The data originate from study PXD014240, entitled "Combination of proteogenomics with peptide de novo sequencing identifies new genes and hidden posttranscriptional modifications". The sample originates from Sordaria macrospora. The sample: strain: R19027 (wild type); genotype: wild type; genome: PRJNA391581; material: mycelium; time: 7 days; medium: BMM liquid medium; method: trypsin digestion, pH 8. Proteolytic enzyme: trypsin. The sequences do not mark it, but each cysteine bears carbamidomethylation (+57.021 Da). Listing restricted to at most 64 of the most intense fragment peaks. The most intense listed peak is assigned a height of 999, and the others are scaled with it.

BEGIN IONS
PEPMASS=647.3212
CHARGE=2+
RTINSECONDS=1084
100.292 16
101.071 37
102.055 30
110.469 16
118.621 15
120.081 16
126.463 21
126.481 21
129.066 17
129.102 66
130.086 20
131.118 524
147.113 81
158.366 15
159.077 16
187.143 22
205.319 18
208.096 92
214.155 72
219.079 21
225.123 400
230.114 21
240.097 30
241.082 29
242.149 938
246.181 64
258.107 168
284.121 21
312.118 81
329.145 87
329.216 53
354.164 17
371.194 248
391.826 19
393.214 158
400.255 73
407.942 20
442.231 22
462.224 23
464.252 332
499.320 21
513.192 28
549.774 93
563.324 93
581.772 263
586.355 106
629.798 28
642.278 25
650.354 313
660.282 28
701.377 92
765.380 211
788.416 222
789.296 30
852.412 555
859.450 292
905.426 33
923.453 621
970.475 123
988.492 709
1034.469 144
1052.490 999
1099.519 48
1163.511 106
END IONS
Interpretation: IQEASDSVAM[Oxidation]VK, probability 99%
Modified residues: oxidation on M10; Elemental formula: C53H92N14O21S; Error: -0.3 ppm; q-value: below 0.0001; Protein match: Snf7-domain-containing protein (SMACR_07161, A0A8S8ZM16); Protein positions: 341-352; Observed mass: 1292.628 Da
Annotation: 101.07 = Imm-Q; 102.06 = Imm-E; 129.10 = y1-18; 130.09 = y1-17; 147.11 = y1; 159.08 = AS internal; 214.16 = a2; 219.08 = AM[Oxidation] internal; 225.12 = b2-17; 230.11 = QE-28 internal; 240.10 = QE-18 internal; 242.15 = b2; 246.18 = y2; 258.11 = QE internal; 329.15 = QEA internal; 329.22 = y3-64; 354.16 = b3-17; 371.19 = b3; 393.21 = y3; 400.26 = y4-64; 442.23 = b4; 462.22 = y9^2+; 464.25 = y4; 499.32 = y5-64; 563.32 = y5; 581.77 = y11-18^2+; 586.36 = y6-64; 650.35 = y6; 701.38 = y7-64; 765.38 = y7; 788.42 = y8-64; 852.41 = y8; 859.45 = y9-64; 923.45 = y9; 988.49 = y10-64; 1034.47 = y10-18; 1052.49 = y10; 1163.51 = y11-17